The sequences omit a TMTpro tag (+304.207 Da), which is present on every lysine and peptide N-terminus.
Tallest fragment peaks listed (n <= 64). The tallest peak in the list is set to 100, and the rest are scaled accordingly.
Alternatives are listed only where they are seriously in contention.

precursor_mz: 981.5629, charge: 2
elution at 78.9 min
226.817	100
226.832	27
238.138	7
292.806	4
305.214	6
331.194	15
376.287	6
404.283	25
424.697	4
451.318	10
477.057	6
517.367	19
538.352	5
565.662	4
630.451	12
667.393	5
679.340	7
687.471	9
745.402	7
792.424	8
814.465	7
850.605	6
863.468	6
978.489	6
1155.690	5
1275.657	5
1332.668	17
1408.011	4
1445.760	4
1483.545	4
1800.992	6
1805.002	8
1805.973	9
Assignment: VLLGPSYNFESK
Confidence: very high
Formula: C79[13C]14H146N16[15N]4O25 | Theoretical neutral mass: 1961.1119 Da | Intensity explained: 35% | Bond coverage: 8 of 11 | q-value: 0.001 | Protein: Uncharacterized protein (Bd2363, Q6MKM5) | Order not shown by the fragments: P5-N8
Annotation: intact tag 305.214, a1 376.287, b1 404.283, y1 451.318, b2 517.367, y2 538.352, b3 630.451, y3 667.393, b4 687.471, y4 814.465, y8 1275.657, y9 1332.668, y10 1445.760

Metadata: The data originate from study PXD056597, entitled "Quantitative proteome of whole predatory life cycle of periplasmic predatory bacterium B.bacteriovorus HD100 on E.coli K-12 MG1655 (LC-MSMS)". Organism of origin: Bdellovibrio bacteriovorus HD100. Experimental condition: strain: HD100 and K-12 MG1655; material: cell pellet; genotype: wild type; medium: Ca/HEPES buffer. Proteins were subjected to digestion with trypsin. Spectrometer: Orbitrap Fusion Lumos.